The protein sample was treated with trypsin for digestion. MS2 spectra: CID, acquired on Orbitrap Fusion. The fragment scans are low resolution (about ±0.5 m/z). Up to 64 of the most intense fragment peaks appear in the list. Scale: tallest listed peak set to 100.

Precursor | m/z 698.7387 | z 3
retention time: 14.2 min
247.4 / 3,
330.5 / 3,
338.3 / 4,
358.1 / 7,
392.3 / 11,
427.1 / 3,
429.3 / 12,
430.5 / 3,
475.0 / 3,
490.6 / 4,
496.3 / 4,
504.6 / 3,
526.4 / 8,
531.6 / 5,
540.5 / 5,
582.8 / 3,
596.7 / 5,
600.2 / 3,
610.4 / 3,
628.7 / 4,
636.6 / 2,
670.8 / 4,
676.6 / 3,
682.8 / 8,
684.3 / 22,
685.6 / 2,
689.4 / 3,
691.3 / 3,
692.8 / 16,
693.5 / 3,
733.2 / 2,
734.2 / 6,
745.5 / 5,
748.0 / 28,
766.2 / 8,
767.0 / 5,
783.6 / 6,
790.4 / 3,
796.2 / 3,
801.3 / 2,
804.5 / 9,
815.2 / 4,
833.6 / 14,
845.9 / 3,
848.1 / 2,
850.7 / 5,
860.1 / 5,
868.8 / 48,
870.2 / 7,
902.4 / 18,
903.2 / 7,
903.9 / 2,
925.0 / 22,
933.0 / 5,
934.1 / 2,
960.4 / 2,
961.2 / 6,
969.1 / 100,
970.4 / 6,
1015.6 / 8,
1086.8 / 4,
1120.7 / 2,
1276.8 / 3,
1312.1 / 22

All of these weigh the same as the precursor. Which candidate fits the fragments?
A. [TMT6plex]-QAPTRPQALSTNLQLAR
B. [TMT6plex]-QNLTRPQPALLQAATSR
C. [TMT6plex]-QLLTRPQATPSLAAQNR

[TMT6plex]-QAPTRPQALSTNLQLAR, candidate A. b and y ions that find a matching peak: 22 for A, 5 for B and 5 for C.

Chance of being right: 99%
Peaks accounted for:
392.3 → b5++
429.3 → b2
430.5 → b2 iso1
526.4 → b3
540.5 → b8++
610.4 → b4-NH3
692.8 → precursor-H2O+++
748.0 → b12++
783.6 → b5
804.5 → b13++
833.6 → y15++
868.8 → b14++
902.4 → y8
925.0 → b15++
1015.6 → y9
1086.8 → y10
1312.1 → y12